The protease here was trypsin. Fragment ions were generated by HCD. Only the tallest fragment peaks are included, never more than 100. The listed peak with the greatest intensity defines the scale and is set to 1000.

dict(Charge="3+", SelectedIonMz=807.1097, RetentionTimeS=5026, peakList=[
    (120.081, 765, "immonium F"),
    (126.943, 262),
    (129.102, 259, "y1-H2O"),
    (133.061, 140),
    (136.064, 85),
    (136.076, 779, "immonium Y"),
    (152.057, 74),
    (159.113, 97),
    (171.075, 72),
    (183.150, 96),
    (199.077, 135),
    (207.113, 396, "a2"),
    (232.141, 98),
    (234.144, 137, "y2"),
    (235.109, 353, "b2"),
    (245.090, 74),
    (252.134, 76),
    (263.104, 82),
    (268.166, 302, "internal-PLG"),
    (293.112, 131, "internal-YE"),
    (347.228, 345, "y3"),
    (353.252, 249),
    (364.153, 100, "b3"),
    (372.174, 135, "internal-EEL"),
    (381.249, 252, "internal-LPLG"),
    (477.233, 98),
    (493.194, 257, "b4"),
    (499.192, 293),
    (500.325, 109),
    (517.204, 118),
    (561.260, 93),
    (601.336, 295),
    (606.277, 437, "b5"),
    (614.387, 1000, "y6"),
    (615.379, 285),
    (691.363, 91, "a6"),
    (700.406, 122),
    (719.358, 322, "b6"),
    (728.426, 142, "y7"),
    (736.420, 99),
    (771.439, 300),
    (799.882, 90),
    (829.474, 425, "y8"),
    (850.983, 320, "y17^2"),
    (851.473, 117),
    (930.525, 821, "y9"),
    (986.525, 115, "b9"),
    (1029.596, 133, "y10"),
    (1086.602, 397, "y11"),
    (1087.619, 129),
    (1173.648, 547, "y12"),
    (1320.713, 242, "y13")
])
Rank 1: AYEELLPLGLFSGVTTNPGILSK
Confidence in the match: 99%
Chemical formula: C112H179N25O34
Monoisotopic mass: 2418.3046 Da
Explained intensity: 71%
Backbone bonds with an ion: 16 of 22
Order not shown by the fragments: A1-Y2, P7-G9, P18-I20, S22-K23